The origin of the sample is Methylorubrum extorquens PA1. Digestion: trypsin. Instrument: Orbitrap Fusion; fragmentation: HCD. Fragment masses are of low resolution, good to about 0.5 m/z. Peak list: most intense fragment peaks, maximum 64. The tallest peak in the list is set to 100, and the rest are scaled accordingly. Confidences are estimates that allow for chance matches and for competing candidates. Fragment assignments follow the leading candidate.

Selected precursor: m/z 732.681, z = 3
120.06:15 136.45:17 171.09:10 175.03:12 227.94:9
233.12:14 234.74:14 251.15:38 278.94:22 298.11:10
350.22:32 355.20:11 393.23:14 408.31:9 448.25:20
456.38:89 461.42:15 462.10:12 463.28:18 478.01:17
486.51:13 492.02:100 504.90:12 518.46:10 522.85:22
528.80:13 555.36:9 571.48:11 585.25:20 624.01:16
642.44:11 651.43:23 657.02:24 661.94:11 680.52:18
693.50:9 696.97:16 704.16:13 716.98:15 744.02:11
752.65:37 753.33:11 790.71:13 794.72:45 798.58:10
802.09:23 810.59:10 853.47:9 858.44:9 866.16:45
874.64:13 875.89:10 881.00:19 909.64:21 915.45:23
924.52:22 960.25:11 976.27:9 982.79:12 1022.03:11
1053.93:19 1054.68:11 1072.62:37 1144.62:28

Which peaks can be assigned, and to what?
y5 680.52
y6 794.72
y7 909.64
y8 1072.62
y12^2 716.98
b4 408.31
b7 651.43
b9^2 456.38
b10 982.79
b10^2 492.02
b11-18^2 518.46

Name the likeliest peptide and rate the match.
AAHQGDALFAAAYDNGYWVR
Estimated probability: 99%

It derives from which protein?
ABC-type Co2+ transport system, periplasmic component (TK0001_4946, A0A2N9AW18), residues 136 to 155 (other genes whose proteins hold it: 1).